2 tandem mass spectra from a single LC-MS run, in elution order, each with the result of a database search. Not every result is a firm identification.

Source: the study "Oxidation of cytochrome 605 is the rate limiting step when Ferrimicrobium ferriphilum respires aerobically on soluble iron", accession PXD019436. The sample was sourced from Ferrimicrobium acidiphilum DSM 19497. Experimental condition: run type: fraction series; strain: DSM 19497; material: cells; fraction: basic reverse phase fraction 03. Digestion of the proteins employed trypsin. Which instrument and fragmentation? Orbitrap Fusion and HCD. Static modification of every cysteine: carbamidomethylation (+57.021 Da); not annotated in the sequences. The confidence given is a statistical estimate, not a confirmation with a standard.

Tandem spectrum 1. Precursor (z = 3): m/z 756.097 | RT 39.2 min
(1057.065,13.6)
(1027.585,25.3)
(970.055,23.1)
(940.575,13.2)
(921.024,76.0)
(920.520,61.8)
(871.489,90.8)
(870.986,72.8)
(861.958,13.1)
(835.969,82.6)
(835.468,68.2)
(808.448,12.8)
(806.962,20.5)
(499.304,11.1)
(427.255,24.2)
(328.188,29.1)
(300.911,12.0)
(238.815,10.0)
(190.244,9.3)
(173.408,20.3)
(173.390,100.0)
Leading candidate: VDIVVAGVGTGGTISGIGEALKPR
Confidence: 90%
Protein: Cysteine synthase (cysK1, A0A0D8FRU4) | Stretches of unproven order: V1-I3, V8-I14, S15-R24
Matched peaks:
y19++ 13C	871.489
y18++ 13C	835.969
y20++ 13C	921.024
y19++	870.986
y18++	835.468
y20++	920.520
b3	328.188
y10	1027.585
b4	427.255
y21++	970.055
y17++	806.962

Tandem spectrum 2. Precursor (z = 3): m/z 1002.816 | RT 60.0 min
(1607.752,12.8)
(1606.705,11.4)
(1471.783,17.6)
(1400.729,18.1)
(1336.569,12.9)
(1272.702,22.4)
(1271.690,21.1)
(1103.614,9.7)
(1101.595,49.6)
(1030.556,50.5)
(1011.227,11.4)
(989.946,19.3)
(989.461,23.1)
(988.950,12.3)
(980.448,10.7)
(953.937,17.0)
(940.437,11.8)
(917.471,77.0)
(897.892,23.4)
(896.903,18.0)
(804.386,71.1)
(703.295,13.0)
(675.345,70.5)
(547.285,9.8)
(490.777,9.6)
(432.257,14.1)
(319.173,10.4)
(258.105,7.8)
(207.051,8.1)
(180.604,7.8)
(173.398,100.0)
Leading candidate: MVHN(deam)GIEYGMMASLAEGLAILEGADIGSR
Confidence: 70%
Matched peaks:
y9	917.471
y8	804.386
y7	675.345
y10	1030.556
y11	1101.595
b19++ 13C	989.461
y13 13C	1272.702
y13	1271.690
y14	1400.729
y15	1471.783
y4	432.257
b19++	988.950
b15	1606.705
b19-NH3++	980.448
y3	319.173
y5	547.285